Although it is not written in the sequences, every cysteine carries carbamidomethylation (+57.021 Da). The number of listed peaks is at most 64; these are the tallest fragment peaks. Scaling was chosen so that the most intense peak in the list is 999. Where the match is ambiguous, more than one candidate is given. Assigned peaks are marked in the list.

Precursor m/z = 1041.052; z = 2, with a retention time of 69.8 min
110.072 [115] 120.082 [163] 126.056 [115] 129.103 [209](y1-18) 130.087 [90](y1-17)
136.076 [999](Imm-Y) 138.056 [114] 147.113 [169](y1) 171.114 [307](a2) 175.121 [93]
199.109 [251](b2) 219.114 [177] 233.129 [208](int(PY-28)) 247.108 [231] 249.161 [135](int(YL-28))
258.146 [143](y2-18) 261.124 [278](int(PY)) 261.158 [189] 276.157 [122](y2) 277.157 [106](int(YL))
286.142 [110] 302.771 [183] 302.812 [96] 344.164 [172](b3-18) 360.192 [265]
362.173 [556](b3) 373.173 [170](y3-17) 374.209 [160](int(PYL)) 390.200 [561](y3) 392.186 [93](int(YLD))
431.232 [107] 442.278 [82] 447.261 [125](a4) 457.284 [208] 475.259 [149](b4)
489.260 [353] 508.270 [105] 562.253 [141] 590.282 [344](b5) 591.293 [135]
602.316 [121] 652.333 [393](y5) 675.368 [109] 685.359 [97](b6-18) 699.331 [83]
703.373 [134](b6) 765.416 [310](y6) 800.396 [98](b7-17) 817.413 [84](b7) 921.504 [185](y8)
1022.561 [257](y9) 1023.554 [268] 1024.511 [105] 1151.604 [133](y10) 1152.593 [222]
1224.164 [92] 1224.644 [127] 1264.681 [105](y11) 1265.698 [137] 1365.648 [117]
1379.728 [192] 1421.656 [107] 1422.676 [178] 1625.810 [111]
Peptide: TPYLDLNLETGVLYVNEK (confident)
Chemical formula: C95H149N21O31; Backbone bonds with an ion: 14 of 17; Neutral mass: 2080.089 Da; Residues the ladder does not order: T1-P2, G11-V12, Y14-V15

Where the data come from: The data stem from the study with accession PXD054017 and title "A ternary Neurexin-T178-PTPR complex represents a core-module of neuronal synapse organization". Species listed for the study: Mus musculus and Rattus norvegicus. Enzymatic digestion was performed using trypsin. Note that fragmentation was by HCD.